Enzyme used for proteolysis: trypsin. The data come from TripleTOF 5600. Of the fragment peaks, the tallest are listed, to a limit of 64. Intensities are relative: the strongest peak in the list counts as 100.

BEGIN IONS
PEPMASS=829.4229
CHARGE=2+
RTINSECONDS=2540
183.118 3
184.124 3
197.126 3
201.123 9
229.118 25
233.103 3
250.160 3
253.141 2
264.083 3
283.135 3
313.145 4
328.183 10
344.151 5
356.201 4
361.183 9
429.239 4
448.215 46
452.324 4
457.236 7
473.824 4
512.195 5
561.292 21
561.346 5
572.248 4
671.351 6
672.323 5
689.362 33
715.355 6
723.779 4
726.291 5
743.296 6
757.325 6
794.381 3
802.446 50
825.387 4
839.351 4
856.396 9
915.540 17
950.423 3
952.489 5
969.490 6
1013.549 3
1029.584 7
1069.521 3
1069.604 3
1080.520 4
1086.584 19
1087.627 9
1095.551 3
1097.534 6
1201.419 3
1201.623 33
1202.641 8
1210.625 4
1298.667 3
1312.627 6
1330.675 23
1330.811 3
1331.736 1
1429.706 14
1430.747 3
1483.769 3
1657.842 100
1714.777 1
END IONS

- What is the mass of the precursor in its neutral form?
  The calculation (m/z − 1.00728) × 2 returns 1656.831 Da.

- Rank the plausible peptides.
  VEVEDGNILQISGER, confident, 99%

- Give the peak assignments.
  361.183 y3; 448.215 y4; 561.292 y5; 689.362 y6; 802.446 y7; 915.540 y8; 1029.584 y9; 1086.584 y10; 1201.623 y11; 1330.675 y12; 1429.706 y13; 715.355 y13²⁺; 229.118 b2; 328.183 b3; 457.236 b4; 572.248 b5; 856.396 b8; 969.490 b9; 1097.534 b10; 1210.625 b11; 344.151 y3-NH3; 671.351 y6-H2O; 672.323 y6-NH3; 1312.627 y12-H2O; 726.291 b7-NH3; 1080.520 b10-NH3; 201.123 a2; 1657.842 parent

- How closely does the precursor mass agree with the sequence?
  -0.4 ppm, based on a calculated m/z of 829.4232.

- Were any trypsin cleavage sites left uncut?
  None were missed.

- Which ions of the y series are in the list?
  y3, y4, y5, y6, y7, y8, y9, y10, y11, y12 and y13.